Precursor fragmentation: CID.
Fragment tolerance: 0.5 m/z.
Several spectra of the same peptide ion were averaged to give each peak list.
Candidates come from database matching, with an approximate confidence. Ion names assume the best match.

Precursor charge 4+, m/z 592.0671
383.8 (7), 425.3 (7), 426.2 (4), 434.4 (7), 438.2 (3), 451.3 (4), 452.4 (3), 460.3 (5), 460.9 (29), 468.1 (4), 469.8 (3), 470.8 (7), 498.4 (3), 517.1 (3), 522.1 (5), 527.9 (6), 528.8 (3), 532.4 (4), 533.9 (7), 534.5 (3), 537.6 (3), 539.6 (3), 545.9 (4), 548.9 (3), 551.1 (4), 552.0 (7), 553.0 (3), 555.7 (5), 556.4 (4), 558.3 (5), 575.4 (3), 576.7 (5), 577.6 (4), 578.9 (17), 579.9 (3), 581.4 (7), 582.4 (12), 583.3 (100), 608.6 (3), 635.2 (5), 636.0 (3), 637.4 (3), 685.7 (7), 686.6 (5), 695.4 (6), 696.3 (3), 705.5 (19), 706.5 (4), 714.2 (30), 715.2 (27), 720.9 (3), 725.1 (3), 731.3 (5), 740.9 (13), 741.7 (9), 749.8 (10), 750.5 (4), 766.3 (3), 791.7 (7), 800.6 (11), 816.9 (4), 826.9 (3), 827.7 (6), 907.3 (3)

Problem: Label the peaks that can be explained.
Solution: 714.2 [y9²⁺], 749.8 [y10²⁺], 800.6 [y11²⁺], 581.4 [b2], 695.4 [b3], 705.5 [y9-H2O²⁺], 740.9 [y10-H2O²⁺], 696.3 [b3 iso1]

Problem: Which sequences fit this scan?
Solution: [iTRAQ8plex]-YLNATAGTC[Carbamidomethyl]EEMIK[iTRAQ8plex]R
Confidence in the match: 0.99
Alternative assignments: n/a

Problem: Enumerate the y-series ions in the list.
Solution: y9, y10 and y11.

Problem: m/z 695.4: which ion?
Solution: What appears at m/z 695.4 is b3, namely the first 3 residues (YLN), charge 1+.

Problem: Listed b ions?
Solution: b2 and b3.